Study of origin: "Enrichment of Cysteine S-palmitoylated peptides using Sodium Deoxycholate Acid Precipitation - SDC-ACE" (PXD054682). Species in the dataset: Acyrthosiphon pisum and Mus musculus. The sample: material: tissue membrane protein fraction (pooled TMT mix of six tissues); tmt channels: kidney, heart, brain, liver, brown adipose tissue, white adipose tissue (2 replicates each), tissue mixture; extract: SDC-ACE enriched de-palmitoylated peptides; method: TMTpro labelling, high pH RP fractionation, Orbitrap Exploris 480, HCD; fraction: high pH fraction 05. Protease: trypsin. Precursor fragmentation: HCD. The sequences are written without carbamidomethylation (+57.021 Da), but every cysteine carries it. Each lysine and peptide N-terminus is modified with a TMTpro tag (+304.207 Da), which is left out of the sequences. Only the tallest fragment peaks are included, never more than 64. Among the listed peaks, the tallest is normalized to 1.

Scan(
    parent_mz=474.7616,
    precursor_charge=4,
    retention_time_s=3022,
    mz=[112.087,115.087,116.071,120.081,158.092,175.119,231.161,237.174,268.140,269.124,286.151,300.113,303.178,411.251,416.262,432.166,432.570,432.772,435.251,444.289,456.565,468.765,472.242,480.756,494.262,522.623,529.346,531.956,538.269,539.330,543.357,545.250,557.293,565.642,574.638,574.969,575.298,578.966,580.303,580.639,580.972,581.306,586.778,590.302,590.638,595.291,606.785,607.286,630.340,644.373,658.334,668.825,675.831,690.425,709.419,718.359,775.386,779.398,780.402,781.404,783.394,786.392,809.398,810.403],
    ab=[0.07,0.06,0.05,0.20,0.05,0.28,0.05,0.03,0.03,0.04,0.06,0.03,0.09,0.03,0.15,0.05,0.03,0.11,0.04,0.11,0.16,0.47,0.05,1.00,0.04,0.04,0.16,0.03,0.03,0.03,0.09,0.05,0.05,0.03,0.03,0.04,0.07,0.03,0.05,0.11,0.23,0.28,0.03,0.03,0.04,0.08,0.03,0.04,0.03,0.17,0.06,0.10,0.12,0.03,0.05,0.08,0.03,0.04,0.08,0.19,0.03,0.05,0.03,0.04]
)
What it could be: {"RVFNDCRDIIQR": "almost certain"}
Molecular formula: C74[13C]7H135N25[15N]2O23S
Theoretical neutral mass: 1895.0120 Da
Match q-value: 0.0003
Observed mass: 1895.017 Da
Fragment assignments: y1 (175.119), y2 (303.178), y3 (416.262), y4 (529.346), y5 (644.373), y7^2+ (480.756), y8^2+ (538.269), y9^2+ (595.291), y10^2+ (668.825), y11^2+ (718.359), b1^2+ (231.161), b4^2+ (411.251), b5^2+ (468.765), b8^3+ (456.565), b9^3+ (494.262), b10^3+ (531.956), b11^3+ (574.638), y1-17 (158.092), y2-17 (286.151), y7-17^2+ (472.242), y9-17^2+ (586.778), b2-17 (543.357), b3-17 (690.425), b8-17^2+ (675.831), DCR internal (432.166), CRDI internal (545.250), immonium R-17 (112.087), immonium F (120.081), b11^3+ iso1 (574.969)